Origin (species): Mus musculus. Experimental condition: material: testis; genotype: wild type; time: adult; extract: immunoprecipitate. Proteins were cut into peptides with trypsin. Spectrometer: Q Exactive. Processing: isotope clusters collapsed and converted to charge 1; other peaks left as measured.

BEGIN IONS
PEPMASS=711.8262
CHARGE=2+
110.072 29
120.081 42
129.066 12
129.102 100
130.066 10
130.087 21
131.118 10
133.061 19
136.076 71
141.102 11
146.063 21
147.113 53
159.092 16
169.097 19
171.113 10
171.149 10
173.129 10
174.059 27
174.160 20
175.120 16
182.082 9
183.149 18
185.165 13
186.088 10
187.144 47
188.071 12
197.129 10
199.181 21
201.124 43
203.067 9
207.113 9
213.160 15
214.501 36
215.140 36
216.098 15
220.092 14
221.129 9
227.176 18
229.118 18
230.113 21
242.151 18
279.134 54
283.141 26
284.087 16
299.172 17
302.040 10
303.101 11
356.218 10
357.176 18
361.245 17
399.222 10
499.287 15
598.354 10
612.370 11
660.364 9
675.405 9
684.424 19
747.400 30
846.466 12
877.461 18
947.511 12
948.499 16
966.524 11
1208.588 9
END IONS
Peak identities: y1 at 147.113, y3 at 361.245, y6 at 675.405, y8 at 877.461, y9 at 948.499, b1 at 174.059, b2 at 303.101, y1-H2O at 129.102, y1-NH3 at 130.087, a1 at 146.063
Shortlist:
  (+42.01)-MEGDASDSQVTIK	probable
Modified residues: acetylation on the N-terminus
Formula: C57H95N15O25S
Precursor mass error: +2.4 ppm
Matched intensity: 23%
Bonds covered: 7 of 12
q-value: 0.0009
Protein match: RING-type E3 ubiquitin transferase (Trim36, E9Q3A0)
Protein's organism: Mus musculus
Measured neutral mass: 1421.638 Da
Residues whose order the peaks leave open: G3-D4, S6-D7, S8-V10, T11-I12